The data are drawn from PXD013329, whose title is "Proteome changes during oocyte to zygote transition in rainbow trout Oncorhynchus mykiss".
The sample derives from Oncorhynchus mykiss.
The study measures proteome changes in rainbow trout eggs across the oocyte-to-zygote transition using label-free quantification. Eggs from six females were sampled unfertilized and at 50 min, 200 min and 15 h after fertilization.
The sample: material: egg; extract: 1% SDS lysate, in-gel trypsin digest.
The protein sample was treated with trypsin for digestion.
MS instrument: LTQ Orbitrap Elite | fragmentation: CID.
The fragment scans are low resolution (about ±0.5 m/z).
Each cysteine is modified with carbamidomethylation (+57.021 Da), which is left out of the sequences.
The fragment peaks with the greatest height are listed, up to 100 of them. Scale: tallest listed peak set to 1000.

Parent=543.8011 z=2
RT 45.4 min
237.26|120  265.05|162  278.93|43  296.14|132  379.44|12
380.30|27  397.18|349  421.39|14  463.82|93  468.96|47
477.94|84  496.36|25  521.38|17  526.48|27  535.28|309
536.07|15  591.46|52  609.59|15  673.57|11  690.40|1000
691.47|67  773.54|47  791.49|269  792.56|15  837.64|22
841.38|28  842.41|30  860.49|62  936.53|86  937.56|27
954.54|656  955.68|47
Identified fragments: 296.14 [y2], 397.18 [y3], 496.36 [y4], 860.49 [y7], 591.46 [b5], 690.40 [b6], 791.49 [b7], 954.54 [b8], 477.94 [b8²⁺], 380.30 [y3-NH3], 842.41 [y7-H2O], 773.54 [b7-H2O], 936.53 [b8-H2O], 535.28 [prec-H2O²⁺], 691.47 [b6 isotope], 792.56 [b7 isotope], 955.68 [b8 isotope]
Call: ILNHLVTYN, probability 99%
Modifications: none | Elemental formula: C50H79N13O14 | Theoretical neutral mass: 1085.5869 Da | Explained intensity: 83% | Cleavages seen: 5 of 8 | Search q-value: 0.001 | Observed mass: 1085.588 Da | Peptide ends: one end was not made by the enzyme | Order not shown by the fragments: N3-L5